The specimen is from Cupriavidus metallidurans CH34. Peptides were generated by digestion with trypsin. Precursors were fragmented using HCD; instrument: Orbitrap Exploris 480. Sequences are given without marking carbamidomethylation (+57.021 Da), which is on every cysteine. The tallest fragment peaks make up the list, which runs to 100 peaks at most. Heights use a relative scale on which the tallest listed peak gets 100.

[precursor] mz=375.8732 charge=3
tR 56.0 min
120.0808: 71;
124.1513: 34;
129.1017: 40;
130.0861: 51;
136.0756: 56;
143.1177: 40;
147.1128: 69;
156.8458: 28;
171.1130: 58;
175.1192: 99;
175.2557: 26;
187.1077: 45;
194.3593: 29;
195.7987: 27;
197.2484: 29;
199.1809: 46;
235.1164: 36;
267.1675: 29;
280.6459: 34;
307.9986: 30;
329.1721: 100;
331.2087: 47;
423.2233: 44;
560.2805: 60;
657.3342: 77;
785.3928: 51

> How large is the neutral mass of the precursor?
Neutral mass = 3 × (m/z − 1.00728) = 1124.598 Da.

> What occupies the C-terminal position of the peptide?
Lysine, written K.

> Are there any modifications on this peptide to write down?
Modifications to report: none.

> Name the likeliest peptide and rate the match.
GGLLGAPHFEK
Match confidence: 0.99

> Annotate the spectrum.
imm(F) 120.0808; y1-H2O 129.1017; y1-NH3 130.0861; int GL-CO 143.1177; y1 147.1128; int GL 171.1130; int PH 235.1164; y4++ 280.6459; y5++ 329.1721; y3 423.2233; y4 560.2805; y5 657.3342; y7 785.3928